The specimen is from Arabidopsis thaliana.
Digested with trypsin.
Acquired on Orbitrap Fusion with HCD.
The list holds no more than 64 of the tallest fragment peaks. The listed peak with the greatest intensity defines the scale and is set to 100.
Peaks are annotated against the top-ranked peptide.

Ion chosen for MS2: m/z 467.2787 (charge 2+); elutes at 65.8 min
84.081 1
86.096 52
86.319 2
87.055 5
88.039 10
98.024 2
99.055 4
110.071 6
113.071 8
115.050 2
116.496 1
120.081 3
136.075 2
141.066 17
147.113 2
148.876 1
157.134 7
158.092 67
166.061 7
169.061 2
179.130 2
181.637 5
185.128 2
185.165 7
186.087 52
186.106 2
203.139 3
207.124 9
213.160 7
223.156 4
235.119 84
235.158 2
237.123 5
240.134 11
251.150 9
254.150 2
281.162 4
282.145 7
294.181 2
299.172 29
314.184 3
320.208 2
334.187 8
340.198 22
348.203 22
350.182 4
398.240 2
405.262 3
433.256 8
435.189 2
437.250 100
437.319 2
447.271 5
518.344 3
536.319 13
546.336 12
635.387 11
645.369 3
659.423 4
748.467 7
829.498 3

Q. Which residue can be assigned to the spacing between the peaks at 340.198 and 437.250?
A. Peak-to-peak difference 97.052; matches proline (P), residue mass 97.053.

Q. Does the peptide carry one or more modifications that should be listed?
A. No, none to report.

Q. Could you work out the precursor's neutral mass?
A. The expression (m/z − 1.00728) × 2 evaluates to 932.543 Da.

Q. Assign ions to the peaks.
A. 203.139 y2, 340.198 y3, 437.250 y4, 536.319 y5, 635.387 y6, 748.467 y7, 186.087 b2, 299.172 b3, 398.240 b4, 185.128 y2-H2O, 169.061 b2-NH3, 281.162 b3-H2O, 282.145 b3-NH3, 87.055 a1, 158.092 a2, 185.165 internal IV-CO, 207.124 internal PH-CO, 213.160 internal IV, 223.156 internal HI-CO, 235.119 internal PH, 251.150 internal HI, 334.187 internal VPH, 348.203 internal PHI, 433.256 internal VVPH, 447.271 internal VPHI, 86.096 imm L/I, 110.071 imm H

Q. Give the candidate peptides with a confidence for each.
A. NAIVVPHIA
Conf.: 99%

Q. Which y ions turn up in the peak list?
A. y2, y3, y4, y5, y6 and y7.

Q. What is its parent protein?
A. Glycerate dehydrogenase HPR, peroxisomal (HPR, Q9C9W5), residues 314 to 322 (shared; other genes: 2).

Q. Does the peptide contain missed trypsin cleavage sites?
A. No missed sites.

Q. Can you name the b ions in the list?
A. b2, b3 and b4.